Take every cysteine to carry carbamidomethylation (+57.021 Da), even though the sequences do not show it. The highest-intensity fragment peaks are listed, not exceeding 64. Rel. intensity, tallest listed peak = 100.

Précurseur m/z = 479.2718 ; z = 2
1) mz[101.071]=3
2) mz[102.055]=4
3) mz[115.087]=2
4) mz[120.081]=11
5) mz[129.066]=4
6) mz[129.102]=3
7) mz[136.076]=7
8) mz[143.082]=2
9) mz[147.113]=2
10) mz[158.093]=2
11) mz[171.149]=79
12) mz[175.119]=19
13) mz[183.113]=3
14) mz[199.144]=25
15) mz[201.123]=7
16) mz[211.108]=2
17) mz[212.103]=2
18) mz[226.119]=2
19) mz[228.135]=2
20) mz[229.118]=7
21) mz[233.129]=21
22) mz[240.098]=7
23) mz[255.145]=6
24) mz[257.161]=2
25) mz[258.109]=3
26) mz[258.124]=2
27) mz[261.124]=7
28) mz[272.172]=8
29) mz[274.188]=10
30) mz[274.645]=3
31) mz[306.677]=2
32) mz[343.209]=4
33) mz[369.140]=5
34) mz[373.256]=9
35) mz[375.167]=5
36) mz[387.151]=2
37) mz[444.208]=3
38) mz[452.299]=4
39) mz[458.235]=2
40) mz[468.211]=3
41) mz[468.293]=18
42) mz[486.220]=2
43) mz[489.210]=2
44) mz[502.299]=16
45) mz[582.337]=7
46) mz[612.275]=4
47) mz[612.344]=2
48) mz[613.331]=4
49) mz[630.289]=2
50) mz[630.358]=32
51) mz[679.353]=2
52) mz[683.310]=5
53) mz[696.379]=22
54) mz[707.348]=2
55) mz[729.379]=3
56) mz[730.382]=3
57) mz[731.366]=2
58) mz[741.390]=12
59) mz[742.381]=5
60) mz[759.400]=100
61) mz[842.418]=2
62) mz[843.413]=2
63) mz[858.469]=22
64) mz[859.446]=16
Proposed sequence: VVEQQ[Deamidated]VVR
ID confidence: confident
Chemical formula: C41H72N12O14 | Precursor error: -0.1 ppm | Share of listed intensity explained: 65% | Bond coverage: 7 of 7 | Order not shown by the fragments: none
Peak identities: {"175.12": "y1 +R", "274.19": "y2 +V", "373.26": "y3 +V", "502.30": "y4 +Q[Deamidated]", "630.36": "y5 +Q", "759.40": "y6 +E", "858.47": "y7 +V", "199.14": "b2 +VV", "158.09": "y1-NH3", "257.16": "y2-NH3", "613.33": "y5-NH3", "741.39": "y6-H2O", "742.38": "y6-NH3", "171.15": "a2", "201.12": "int(VE-CO)", "211.11": "int(VE-H2O)", "229.12": "int(VE)", "240.10": "int(EQ-H2O)", "258.11": "int(EQ)", "369.14": "int(EQQ[Deamidated]-H2O)", "387.15": "int(EQQ[Deamidated])", "486.22": "int(VEQQ[Deamidated])", "101.07": "imm. Q", "102.06": "imm. E"}

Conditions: Organism: Homo sapiens. The sample: material: saliva; clinical group: healthy; fraction: 3. Fragmentation was done with HCD.